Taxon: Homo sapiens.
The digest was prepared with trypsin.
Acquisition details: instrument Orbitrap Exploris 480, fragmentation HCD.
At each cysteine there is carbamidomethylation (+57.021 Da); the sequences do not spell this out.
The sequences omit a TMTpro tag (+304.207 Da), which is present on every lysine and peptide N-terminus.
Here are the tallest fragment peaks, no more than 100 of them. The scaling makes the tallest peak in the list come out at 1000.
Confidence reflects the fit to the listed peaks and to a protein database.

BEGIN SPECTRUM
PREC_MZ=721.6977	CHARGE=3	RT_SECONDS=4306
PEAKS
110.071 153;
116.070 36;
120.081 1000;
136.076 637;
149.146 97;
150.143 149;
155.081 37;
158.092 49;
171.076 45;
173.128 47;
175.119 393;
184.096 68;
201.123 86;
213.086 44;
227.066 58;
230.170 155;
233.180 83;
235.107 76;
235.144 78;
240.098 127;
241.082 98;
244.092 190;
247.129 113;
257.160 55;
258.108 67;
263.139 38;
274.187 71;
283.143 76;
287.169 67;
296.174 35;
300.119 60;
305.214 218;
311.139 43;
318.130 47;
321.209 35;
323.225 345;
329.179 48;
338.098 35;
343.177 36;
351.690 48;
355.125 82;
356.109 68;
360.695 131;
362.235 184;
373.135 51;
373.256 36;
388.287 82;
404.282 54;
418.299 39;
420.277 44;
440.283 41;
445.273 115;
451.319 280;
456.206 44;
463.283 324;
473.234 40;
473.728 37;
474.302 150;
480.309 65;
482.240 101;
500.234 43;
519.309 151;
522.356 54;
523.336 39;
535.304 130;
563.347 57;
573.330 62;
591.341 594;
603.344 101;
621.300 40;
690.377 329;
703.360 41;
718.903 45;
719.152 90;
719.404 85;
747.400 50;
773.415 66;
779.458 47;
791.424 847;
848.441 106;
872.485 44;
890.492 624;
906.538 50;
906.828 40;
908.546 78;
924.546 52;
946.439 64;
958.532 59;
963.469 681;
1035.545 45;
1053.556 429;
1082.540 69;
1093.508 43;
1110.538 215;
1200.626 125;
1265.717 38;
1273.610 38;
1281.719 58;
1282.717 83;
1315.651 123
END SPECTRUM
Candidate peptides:
1. GTQEQDFYVTSETVVR (0.99)
Modified residues: only the fixed ones
Formula: C88[13C]7H148N22[15N]2O33
Monoisotopic mass: 2162.0816 Da
Bond coverage: 14 of 15
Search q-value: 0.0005
Organism: Homo sapiens
Residues the ladder does not order: E4-Q5
Peak assignments: imm F (120.08), imm Y (136.08), y_1-NH3 (158.09), VT-CO internal (173.13), y_1 (175.12), VT internal (201.12), YV-CO internal (235.14), QE-H2O internal (240.10), QD internal (244.09), y_2-NH3 (257.16), QE internal (258.11), YV internal (263.14), y_2 (274.19), FY-CO internal (283.14), TSE-H2O internal (300.12), tag ion (305.21), FY internal (311.14), TSE internal (318.13), EQD-H2O internal (355.13), b_1 (362.24), EQD internal (373.14), y_3 (373.26), b_2-H2O (445.27), b_2 (463.28), y_4 (474.30), a_3 (563.35), b_3-H2O (573.33), b_3 (591.34), y_5 (603.34), y_6 (690.38), b_4-NH3 (703.36), y_7-H2O (773.42), y_7 (791.42), b_5 (848.44), y_8-H2O (872.49), y_8 (890.49), b_6-NH3 (946.44), b_6 (963.47), y_9-H2O (1035.55), y_9 (1053.56), a_7 (1082.54), b_7-NH3 (1093.51), b_7 (1110.54), y_10 (1200.63), b_8 (1273.61), y_11 (1315.65)